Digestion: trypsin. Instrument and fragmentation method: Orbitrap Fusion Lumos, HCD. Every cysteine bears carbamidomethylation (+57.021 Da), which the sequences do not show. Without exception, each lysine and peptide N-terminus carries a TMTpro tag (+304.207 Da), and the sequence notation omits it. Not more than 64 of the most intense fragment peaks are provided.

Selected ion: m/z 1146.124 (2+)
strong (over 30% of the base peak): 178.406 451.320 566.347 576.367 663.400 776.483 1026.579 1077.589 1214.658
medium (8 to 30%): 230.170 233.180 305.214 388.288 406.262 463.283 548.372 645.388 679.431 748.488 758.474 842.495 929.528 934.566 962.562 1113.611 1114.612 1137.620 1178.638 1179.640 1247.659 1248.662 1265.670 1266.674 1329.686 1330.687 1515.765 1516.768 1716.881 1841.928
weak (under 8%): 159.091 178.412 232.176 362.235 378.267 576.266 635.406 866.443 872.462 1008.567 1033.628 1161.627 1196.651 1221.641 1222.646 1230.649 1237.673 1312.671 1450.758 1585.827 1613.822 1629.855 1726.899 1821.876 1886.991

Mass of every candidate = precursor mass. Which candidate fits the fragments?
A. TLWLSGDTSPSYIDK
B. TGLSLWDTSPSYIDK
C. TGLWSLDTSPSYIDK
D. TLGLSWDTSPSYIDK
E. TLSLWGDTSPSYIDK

Candidate B: TGLSLWDTSPSYIDK.

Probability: 99%
Peak identities: 159.091 -> immonium W | 305.214 -> whole tag | 378.267 -> a1 | 406.262 -> b1 | 451.320 -> y1 | 463.283 -> b2 | 548.372 -> a3 | 566.347 -> y2 | 576.266 -> int(PSYID) | 576.367 -> b3 | 635.406 -> a4 | 645.388 -> b4-H2O | 663.400 -> b4 | 679.431 -> y3 | 748.488 -> a5 | 758.474 -> b5-H2O | 776.483 -> b5 | 842.495 -> y4 | 929.528 -> y5 | 934.566 -> a6 | 962.562 -> b6 | 1008.567 -> y6-H2O | 1026.579 -> y6 | 1077.589 -> b7 | 1113.611 -> y7 | 1114.612 -> y7 isotope | 1137.620 -> p-NH3^2+ | 1178.638 -> b8 | 1179.640 -> b8 isotope | 1196.651 -> y8-H2O | 1214.658 -> y8 | 1237.673 -> a9 | 1247.659 -> b9-H2O | 1265.670 -> b9 | 1266.674 -> b9 isotope | 1329.686 -> y9 | 1330.687 -> y9 isotope | 1515.765 -> y10